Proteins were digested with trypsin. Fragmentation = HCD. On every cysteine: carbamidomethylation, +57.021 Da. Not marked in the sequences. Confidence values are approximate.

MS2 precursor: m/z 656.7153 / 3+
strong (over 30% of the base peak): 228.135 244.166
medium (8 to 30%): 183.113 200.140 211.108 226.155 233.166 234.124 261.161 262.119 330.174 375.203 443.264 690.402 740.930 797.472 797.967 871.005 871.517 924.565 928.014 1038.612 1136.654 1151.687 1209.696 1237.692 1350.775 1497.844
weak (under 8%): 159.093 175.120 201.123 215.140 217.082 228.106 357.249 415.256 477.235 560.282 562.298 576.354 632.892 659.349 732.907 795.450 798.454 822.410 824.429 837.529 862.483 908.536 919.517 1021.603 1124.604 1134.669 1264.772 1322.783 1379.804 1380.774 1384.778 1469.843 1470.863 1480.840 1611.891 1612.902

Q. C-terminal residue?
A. It is lysine (K).

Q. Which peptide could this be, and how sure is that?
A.
1. INFLTDILNSNRPLIPK | 0.99

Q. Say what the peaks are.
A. {"y2": 244.166, "y3": 357.249, "y7": 837.529, "y8": 924.565, "y9": 1038.612, "y10": 1151.687, "y10²⁺": 576.354, "y11": 1264.772, "y11²⁺": 632.892, "y12": 1379.804, "y12²⁺": 690.402, "y13": 1480.840, "y13²⁺": 740.930, "y14²⁺": 797.472, "y15²⁺": 871.005, "b2": 228.135, "b3": 375.203, "b14": 1611.891, "y2-H2O": 226.155, "y10-NH3": 1134.669, "y15-NH3²⁺": 862.483, "y16-NH3²⁺": 919.517, "b2-NH3": 211.108, "a2": 200.140, "int(LT)": 215.140, "int(TD)": 217.082, "int(FL-CO)": 233.166, "int(NF-CO)": 234.124, "int(FL)": 261.161, "int(NF)": 262.119, "int(FLTD)": 477.235, "y14²⁺ 13C": 797.967, "b14 13C": 1612.902}

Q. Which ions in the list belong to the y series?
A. y2, y3, y7, y8, y9, y10, y11, y12, y13, y14 and y15.

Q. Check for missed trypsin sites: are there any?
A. There are none.

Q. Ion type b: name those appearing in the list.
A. b2, b3 and b14.

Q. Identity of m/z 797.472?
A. The ion observed at m/z 797.472 is y14²⁺. It represents the last 14 residues (LTDILNSNRPLIPK), charge 2+.